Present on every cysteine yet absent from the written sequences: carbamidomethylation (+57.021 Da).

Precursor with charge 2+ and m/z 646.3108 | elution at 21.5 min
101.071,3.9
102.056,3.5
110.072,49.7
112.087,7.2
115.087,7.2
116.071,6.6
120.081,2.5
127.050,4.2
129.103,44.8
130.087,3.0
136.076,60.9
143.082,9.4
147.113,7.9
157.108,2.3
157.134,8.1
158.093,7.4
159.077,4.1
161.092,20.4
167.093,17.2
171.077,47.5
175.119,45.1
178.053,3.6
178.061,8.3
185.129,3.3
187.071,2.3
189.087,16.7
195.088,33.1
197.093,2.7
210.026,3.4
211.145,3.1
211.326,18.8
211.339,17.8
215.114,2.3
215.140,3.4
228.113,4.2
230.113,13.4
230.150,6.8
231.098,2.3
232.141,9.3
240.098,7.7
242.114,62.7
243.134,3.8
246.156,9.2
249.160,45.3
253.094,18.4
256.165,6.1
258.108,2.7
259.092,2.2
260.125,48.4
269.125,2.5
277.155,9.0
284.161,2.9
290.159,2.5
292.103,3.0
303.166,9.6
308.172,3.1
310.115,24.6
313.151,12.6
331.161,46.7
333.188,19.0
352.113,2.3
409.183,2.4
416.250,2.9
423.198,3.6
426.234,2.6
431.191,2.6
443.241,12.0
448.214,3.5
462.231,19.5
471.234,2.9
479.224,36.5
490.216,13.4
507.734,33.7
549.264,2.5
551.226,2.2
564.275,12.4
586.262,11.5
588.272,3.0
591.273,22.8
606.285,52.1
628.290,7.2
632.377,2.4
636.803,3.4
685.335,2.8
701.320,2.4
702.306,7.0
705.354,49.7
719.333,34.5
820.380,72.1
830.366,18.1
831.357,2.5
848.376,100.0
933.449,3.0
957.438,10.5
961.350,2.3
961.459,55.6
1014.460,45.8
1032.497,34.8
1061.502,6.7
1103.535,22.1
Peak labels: y1 +R 175.119; y2 +G 232.141; y3 +T 333.188; y4 +E 462.231; y5 +E 591.273; y6 +Q 719.333; y7 +E 848.376; y8 +I 961.459; y9 +A 1032.497; y10 +A 1103.535; b2 +TS 189.087; b3 +A 260.125; b4 +A 331.161; y1-18 157.108; y1-17 158.093; y2-17 215.114; y6-18 701.320; y6-17 702.306; y7-18 830.366; y7-17 831.357; b2-18 171.077; b3-18 242.114; b4-18 313.151; b5-18 426.234; a2 161.092; a4 303.166; int. AA-28 115.087; int. AA 143.082; int. AI-28 157.134; int. SA 159.077; int. AI 185.129; int. IE-28 215.140; int. SAA 230.113; int. ET 231.098; int. EQ-18 240.098; int. IE 243.134; int. AAI 256.165; int. EQ 258.108; int. EE 259.092; Q immonium 101.071; E immonium 102.056; R-17 immonium 112.087
Peptide: TSAAIEQEETGR
Certainty: very high, 99%
Error: +1.4 ppm
Bonds covered: 10 of 11
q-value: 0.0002
Observed mass: 1290.607 Da
Order not shown by the fragments: T1-S2

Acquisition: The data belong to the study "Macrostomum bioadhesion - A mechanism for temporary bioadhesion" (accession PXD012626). Sampled organism(s): Macrostomum lignano. Recorded for this sample: strain: DV1; material: tail tissue; extract: deglycosylated. Proteins were proteolysed with trypsin. Acquired on Q Exactive with HCD.